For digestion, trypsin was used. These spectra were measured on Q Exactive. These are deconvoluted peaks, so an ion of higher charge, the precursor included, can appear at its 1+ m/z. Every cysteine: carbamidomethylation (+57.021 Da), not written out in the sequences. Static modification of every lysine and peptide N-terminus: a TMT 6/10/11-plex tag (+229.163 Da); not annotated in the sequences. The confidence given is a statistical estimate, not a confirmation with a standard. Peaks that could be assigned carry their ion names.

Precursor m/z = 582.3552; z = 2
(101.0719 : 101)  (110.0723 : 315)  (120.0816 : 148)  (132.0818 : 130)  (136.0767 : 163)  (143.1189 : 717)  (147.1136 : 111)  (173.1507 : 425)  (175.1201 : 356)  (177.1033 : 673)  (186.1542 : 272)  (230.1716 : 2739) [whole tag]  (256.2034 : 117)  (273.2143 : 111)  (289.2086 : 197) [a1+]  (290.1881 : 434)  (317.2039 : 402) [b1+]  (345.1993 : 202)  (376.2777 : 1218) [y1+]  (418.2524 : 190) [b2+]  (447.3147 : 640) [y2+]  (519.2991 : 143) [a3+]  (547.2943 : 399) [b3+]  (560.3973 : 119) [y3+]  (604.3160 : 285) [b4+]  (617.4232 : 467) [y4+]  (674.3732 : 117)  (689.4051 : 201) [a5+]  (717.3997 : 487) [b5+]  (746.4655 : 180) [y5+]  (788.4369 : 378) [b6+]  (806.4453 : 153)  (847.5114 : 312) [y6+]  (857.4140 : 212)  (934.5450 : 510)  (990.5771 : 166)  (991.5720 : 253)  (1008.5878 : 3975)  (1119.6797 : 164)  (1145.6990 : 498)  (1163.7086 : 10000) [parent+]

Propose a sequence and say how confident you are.
STEGLAK
Assignment confidence: very strong, 99%

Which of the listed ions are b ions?
b1, b2, b3, b4, b5 and b6.

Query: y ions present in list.
y1, y2, y3, y4, y5 and y6.

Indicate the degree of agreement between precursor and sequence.
The calculated m/z is 582.3554, so the error is -0.4 ppm.

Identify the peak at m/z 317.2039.
Ion: b1+. m/z: 317.2039. Corresponds to the first residue (S), charge 1+.